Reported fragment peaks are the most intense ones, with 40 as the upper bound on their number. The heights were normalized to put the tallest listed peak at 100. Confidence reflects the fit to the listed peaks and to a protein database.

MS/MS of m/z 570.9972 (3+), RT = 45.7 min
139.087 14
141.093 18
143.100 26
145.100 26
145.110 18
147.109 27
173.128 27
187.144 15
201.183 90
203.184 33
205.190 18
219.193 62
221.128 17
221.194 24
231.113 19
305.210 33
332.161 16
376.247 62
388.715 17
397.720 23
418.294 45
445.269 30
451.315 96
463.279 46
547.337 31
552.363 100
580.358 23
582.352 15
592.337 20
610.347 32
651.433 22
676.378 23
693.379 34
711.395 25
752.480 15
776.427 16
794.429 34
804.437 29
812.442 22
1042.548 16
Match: [iTRAQ8plex]-ASFTTFTVTK[iTRAQ8plex]
Est. probability: 99%
Mods: an iTRAQ 8-plex tag on the N-terminus and an iTRAQ 8-plex tag on K10
Monoisotopic mass: 1709.9813 Da
Precursor error: -6.8 ppm
Explained intensity: 48%
Cleavages seen: 9 of 9
Organism: Homo sapiens
Order not shown by the fragments: none
Peaks accounted for: 305.210 = cleaved tag; 376.247 = b1; 445.269 = b2-18; 451.315 = y1; 463.279 = b2; 552.363 = y2; 582.352 = a3; 592.337 = b3-18; 610.347 = b3; 651.433 = y3; 693.379 = b4-18; 711.395 = b4; 752.480 = y4; 794.429 = b5-18; 812.442 = b5; 1042.548 = b7-18

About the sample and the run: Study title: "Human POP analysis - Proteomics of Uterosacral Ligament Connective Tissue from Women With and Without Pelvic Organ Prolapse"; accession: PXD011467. organism=Homo sapiens. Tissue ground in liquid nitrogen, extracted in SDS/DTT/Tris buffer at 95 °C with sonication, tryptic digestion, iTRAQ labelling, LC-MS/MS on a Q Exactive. Experimental condition: material: uterosacral ligament connective tissue. The peptides result from digestion with trypsin. Which instrument? Q Exactive.